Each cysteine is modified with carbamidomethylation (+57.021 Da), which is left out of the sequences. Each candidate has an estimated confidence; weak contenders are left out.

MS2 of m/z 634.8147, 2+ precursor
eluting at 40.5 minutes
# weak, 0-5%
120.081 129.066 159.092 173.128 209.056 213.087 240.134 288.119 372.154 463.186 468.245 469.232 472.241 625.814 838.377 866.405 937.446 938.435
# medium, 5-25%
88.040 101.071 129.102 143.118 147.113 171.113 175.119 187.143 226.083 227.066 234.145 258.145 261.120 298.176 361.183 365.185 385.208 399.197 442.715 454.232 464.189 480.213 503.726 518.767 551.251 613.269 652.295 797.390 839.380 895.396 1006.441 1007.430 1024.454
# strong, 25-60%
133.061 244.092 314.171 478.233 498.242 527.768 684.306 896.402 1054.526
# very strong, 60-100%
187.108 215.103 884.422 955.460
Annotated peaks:
- 175.119: y1+
- 361.183: y3+
- 498.242: y4+
- 613.269: y5+
- 684.306: y6+
- 797.390: y7+
- 399.197: y7++
- 884.422: y8+
- 442.715: y8++
- 955.460: y9+
- 478.233: y9++
- 1054.526: y10+
- 527.768: y10++
- 215.103: b2+
- 314.171: b3+
- 385.208: b4+
- 472.241: b5+
- 866.405: y8-H2O+
- 937.446: y9-H2O+
- 938.435: y9-NH3+
- 469.232: y9-H2O++
- 518.767: y10-H2O++
- 454.232: b5-H2O+
- 88.040: a1+
- 187.108: a2+
- 625.814: parent-H2O++
- 143.118: internal-VA-CO
- 171.113: internal-VA
- 240.134: internal-VAS-H2O
- 258.145: internal-VAS
Possible identities: {"DVVASLADHGER": 0.99}
Chemical formula: C52H85N17O20; Theoretical neutral mass: 1267.6157 Da; Bond coverage: 9 of 11; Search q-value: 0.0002; Measured neutral mass: 1267.615 Da
Further peaks fit a co-eluting peptide: DQQGWTADMSK [z=2] - y1+ 147.113, y2+ 234.145, b2+ 244.092, y3+ 365.185, b3+ 372.154, y4+ 480.213, y5+ 551.251, y6+ 652.295, y7+ 838.377, y8+ 895.396

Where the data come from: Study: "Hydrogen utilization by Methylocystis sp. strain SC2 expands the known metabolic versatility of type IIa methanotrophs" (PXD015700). Sampled organism(s): Methylocystis hydrogenophila. Sample conditions: strain: SC2; material: cells. Proteins were cut into peptides with trypsin. The peptides were measured on Q Exactive.